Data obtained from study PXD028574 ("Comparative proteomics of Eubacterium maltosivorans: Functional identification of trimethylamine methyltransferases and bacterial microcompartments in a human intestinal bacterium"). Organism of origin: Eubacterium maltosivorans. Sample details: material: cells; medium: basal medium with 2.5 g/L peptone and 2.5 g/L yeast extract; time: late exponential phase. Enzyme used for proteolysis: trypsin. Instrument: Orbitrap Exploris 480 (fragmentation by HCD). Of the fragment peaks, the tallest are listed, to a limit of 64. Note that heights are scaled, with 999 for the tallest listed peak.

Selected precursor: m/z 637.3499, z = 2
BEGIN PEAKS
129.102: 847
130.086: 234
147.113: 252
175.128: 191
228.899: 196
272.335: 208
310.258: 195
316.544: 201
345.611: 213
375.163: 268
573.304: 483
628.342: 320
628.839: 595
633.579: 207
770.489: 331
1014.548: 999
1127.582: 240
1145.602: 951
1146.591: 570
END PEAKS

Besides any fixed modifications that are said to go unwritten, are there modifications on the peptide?
No, nothing to report.

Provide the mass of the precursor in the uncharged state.
Subtract 1.00728 from the m/z and multiply the result by 2: 1272.685 Da.

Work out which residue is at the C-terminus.
Lysine, K.

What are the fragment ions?
y1	147.113
y7	770.489
y9	1014.548
y10	1145.602
y10^2+	573.304
b3	375.163
b10	1127.582
y1-H2O	129.102
y1-NH3	130.086
precursor-H2O^2+	628.342
precursor-NH3^2+	628.839

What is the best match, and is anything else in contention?
1) KMDEVRPISAK (99%)